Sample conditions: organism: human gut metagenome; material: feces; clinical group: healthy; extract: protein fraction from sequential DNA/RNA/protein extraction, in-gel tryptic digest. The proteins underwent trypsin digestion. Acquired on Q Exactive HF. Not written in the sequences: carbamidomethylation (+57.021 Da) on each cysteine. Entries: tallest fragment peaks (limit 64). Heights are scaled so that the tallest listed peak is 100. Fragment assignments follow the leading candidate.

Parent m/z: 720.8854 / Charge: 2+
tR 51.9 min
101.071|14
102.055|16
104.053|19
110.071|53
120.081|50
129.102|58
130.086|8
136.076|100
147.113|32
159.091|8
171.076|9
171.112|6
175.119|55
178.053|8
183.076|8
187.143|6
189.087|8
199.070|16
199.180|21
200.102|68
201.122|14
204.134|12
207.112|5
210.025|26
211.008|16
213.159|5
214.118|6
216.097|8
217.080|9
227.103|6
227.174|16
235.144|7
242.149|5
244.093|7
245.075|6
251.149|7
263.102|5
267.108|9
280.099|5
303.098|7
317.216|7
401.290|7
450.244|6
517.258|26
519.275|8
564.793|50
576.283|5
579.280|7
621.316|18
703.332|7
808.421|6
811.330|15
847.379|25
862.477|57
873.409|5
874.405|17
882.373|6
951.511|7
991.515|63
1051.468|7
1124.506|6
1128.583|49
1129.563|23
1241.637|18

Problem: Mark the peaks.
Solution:
- y1 +R, 175.119
- y3 +LL, 401.290
- y7, 862.477
- y8 +E, 991.515
- y9 +H, 1128.583
- y9++, 564.793
- b2 +AQ, 200.102
- b4 +IH, 450.244
- b5 +E, 579.280
- b2-NH3, 183.076
- imm Q, 101.071
- imm E, 102.055
- imm H, 110.071
- imm F, 120.081

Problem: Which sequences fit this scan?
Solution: AQIHEGFQELLR 0.99

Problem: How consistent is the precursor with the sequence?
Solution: Referenced to the computed m/z of 720.8833, the error is +2.9 ppm.

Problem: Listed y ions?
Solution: y1, y3, y7, y8 and y9.

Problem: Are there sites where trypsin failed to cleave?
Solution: The peptide contains none.